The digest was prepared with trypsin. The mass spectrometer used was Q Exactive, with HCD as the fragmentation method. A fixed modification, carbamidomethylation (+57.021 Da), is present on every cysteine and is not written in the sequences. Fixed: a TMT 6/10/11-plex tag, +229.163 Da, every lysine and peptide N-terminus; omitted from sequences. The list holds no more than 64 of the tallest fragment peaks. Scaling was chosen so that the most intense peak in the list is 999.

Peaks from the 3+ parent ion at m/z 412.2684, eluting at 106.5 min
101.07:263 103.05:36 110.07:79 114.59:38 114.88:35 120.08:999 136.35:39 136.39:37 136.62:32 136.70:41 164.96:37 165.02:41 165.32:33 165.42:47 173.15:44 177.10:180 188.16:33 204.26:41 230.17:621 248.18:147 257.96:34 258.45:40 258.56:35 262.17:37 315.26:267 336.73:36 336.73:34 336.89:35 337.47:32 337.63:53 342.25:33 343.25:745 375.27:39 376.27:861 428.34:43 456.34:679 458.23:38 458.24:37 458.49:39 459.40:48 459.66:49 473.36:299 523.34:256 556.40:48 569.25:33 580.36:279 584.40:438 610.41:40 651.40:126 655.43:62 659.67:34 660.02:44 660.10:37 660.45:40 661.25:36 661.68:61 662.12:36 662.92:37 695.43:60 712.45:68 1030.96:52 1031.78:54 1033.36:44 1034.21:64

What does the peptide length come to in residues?
Its length is 7 residues.

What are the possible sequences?
ILQAGFK
Estimated confidence: confident
Other contenders: none

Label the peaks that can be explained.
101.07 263 Imm-Q
103.05 36 ?
110.07 79 ?
114.59 38 ?
114.88 35 ?
120.08 999 Imm-F
136.35 39 ?
136.39 37 ?
136.62 32 ?
136.70 41 ?
164.96 37 ?
165.02 41 ?
165.32 33 ?
165.42 47 ?
173.15 44 ?
177.10 180 ?
188.16 33 ?
204.26 41 ?
230.17 621 cleaved tag
248.18 147 ?
257.96 34 ?
258.45 40 ?
258.56 35 ?
262.17 37 y2^2
315.26 267 a1
336.73 36 ?
336.73 34 ?
336.89 35 ?
337.47 32 ?
337.63 53 ?
342.25 33 ?
343.25 745 b1
375.27 39 ?
376.27 861 y1
428.34 43 a2
456.34 679 b2
458.23 38 ?
458.24 37 ?
458.49 39 ?
459.40 48 ?
459.66 49 ?
473.36 299 ?
523.34 256 y2
556.40 48 a3
569.25 33 ?
580.36 279 y3
584.40 438 b3
610.41 40 ?
651.40 126 y4
655.43 62 b4
659.67 34 ?
660.02 44 ?
660.10 37 ?
660.45 40 ?
661.25 36 ?
661.68 61 ?
662.12 36 ?
662.92 37 ?
695.43 60 b5-17
712.45 68 b5
1030.96 52 ?
1031.78 54 ?
1033.36 44 ?
1034.21 64 ?

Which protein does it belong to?
Microtubule-associated protein RP/EB family member 1 (Mapre1, Q61166), residues 77 to 83.

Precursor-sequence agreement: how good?
The error is -1.4 ppm relative to the theoretical m/z of 412.2690.